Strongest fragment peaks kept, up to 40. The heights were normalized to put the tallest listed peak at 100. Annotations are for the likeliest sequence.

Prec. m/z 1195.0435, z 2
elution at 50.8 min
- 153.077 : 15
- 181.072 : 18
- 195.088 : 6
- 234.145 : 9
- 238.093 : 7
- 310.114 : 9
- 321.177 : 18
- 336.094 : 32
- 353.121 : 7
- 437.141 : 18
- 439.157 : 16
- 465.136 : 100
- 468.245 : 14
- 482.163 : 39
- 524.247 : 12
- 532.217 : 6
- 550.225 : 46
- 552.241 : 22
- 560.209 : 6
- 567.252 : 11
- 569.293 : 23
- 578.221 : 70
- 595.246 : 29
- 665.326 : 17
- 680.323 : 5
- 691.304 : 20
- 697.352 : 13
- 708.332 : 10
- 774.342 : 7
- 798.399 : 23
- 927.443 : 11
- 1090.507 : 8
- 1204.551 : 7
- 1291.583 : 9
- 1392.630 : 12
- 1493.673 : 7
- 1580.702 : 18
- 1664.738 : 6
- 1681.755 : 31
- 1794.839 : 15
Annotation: 234.145 y2 +SK | 321.177 y3 +S | 468.245 y4 +F | 569.293 y5 +T | 697.352 y6 +Q | 798.399 y7 +T | 927.443 y8 +E | 1090.507 y9 +Y | 1204.551 y10 +N | 1291.583 y11 +S | 1392.630 y12 +T | 1493.673 y13 +T | 1580.702 y14 +S | 1681.755 y15 +T | 1794.839 y16 +I | 181.072 b1 +(+43.01)-H | 238.093 b2 +G | 353.121 b3 +D | 482.163 b4 +E | 595.246 b5 +I | 708.332 b6 +I | 680.323 y6-NH3 | 1664.738 y15-NH3 | 153.077 a1 | 567.252 a5
Call: (+43.01)-HGDEIITSTTSNYETQTFSSK - 0.99
Modified residues: carbamylation on the N-terminus
Calculated monoisotopic mass: 2388.0717 Da
Intensity explained: 48%
Cleavages seen: 19 of 20
Taxon: Homo sapiens
Measured neutral mass: 2388.072 Da
Order not fixed by the main ion series: S20-K21

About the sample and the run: This one is from Homo sapiens. Sample conditions: clinical group: histologically normal; time: adult; material: CD4+ T cells; extract: basic reversed-phase peptide fractionation; method: basic reversed-phase fractionation, LTQ Orbitrap Elite; fraction: 17. Enzymatic digestion was performed using trypsin. The data were collected using HCD fragmentation.